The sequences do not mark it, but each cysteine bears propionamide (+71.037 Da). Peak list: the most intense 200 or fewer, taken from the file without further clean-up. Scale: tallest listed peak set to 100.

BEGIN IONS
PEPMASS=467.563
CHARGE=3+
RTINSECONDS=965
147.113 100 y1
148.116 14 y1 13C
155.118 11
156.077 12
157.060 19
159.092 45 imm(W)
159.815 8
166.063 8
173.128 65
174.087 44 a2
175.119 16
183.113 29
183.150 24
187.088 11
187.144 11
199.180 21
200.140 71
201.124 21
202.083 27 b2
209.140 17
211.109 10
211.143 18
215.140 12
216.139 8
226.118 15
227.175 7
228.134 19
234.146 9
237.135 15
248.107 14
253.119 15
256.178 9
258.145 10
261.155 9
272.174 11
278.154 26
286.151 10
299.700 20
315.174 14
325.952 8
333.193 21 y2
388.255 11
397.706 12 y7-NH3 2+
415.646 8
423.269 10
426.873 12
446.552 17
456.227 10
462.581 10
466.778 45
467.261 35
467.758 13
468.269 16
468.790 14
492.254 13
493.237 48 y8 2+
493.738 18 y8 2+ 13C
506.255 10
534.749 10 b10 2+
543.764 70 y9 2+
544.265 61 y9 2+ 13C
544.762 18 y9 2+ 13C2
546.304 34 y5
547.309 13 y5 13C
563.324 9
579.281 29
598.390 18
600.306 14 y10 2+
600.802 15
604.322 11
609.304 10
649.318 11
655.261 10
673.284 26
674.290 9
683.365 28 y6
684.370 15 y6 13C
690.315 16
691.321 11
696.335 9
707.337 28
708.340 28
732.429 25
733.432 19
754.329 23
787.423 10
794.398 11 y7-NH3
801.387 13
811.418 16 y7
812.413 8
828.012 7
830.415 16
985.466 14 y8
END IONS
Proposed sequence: NSLTCQHGGVWK (very high, 99%)
Modifications: only the fixed ones | Formula: C60H93N19O18S | Calculated monoisotopic mass: 1399.6667 Da | Share of listed intensity explained: 35% | Bond coverage: 8 of 11 | Order not shown by the fragments: N1-S2, G8-V10

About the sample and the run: Proteins were proteolysed with trypsin. Peptides were fragmented with HCD and the spectra were recorded on Orbitrap Exploris 240.